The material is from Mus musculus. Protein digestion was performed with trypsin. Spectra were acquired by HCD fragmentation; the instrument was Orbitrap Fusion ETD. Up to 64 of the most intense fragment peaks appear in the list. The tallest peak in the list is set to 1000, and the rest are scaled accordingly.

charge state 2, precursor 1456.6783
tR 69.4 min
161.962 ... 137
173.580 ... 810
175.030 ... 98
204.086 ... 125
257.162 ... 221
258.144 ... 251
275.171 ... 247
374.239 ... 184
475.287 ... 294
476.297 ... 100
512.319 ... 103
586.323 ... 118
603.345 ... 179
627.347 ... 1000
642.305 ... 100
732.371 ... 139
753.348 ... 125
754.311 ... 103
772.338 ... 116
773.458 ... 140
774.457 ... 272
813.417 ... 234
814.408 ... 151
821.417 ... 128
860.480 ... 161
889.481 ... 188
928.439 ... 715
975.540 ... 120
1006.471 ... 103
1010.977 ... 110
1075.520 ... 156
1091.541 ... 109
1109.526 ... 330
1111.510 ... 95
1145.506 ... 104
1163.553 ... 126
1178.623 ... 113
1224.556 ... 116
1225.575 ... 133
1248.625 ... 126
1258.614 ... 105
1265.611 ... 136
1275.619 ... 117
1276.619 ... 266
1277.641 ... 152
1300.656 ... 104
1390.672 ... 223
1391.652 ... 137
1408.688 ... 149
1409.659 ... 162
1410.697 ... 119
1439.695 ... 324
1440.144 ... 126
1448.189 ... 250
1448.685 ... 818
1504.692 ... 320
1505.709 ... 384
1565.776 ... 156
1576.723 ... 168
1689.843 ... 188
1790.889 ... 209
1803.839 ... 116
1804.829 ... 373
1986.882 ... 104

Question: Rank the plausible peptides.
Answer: RLLEDGEDFSLNDALDSSNSMQTVQK
Posterior probability: 99%
Alternative assignments: n/a

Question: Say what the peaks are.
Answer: 275.17 (y2), 374.24 (y3), 475.29 (y4), 603.35 (y5), 821.42 (y7), 1109.53 (y10), 1224.56 (y11), 1408.69 (y13), 512.32 (b4), 627.35 (b5), 813.42 (b7), 928.44 (b8), 1075.52 (b9), 1275.62 (b11), 1504.69 (b13), 1803.84 (b16), 257.16 (y2-H2O), 258.14 (y2-NH3), 586.32 (y5-NH3), 1390.67 (y13-H2O), 1391.65 (y13-NH3), 1505.71 (y14-H2O), 753.35 (y14-H2O²⁺), 1145.51 (b10-NH3)

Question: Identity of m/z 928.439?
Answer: That's b8 at m/z 928.439, in other words the first 8 residues (RLLEDGED), charge 1+.